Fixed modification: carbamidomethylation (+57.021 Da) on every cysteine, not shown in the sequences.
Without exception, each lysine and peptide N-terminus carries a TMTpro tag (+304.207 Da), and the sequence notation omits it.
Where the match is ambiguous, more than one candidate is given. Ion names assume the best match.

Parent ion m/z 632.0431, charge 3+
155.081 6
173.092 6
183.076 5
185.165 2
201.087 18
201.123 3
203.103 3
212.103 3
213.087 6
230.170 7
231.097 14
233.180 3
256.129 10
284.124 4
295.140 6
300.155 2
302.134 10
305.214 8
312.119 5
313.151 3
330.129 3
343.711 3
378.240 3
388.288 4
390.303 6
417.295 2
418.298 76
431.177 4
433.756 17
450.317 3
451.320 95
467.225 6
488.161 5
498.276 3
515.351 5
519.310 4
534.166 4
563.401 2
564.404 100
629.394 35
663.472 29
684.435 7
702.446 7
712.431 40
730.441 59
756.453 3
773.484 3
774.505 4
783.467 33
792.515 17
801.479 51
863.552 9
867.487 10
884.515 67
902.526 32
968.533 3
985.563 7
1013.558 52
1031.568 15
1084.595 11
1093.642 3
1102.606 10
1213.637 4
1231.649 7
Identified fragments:
451.320: y1 +K
564.404: y2 +L
663.472: y3 +V
792.515: y4 +E
863.552: y5 +A
1093.642: y7 +TE
418.298: b1 +L
515.351: b2 +P
629.394: b3 +N
730.441: b4 +T
801.479: b5 +A
902.526: b6 +T
1031.568: b7 +E
1102.606: b8 +A
1231.649: b9 +E
774.505: y4-18
712.431: b4-18
783.467: b5-18
884.515: b6-18
1013.558: b7-18
1084.595: b8-18
1213.637: b9-18
390.303: a1
702.446: a4
773.484: a5
155.081: int. TA-18
173.092: int. TA
183.076: int. EA-18
201.087: int. EA
203.103: int. TE-28
212.103: int. PN
213.087: int. TE-18
231.097: int. TE
284.124: int. ATE-18
295.140: int. PNT-18
300.155: int. AEV
302.134: int. ATE
312.119: int. EAE-18
313.151: int. PNT
330.129: int. EAE
431.177: int. TEAE
305.214: whole tag
Proposed sequence: LPNTATEAEVLK
Conf.: high
Not ruled out: none in contention
Explained intensity: 89% | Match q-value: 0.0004 | Order not fixed by the main ion series: none

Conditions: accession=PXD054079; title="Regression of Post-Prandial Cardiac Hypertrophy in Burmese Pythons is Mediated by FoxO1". This sample is of Python bivittatus origin. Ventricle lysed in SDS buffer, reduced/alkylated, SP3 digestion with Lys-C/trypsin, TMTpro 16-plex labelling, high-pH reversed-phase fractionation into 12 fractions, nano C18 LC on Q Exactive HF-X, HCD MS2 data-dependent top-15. The sample: material: heart ventricle tissue; mixed: pooled feeding timepoints (TMT multiplex). Digestion protease: trypsin. The instrument was Q Exactive HF-X. These are deconvoluted peaks, so an ion of higher charge, the precursor included, can appear at its 1+ m/z.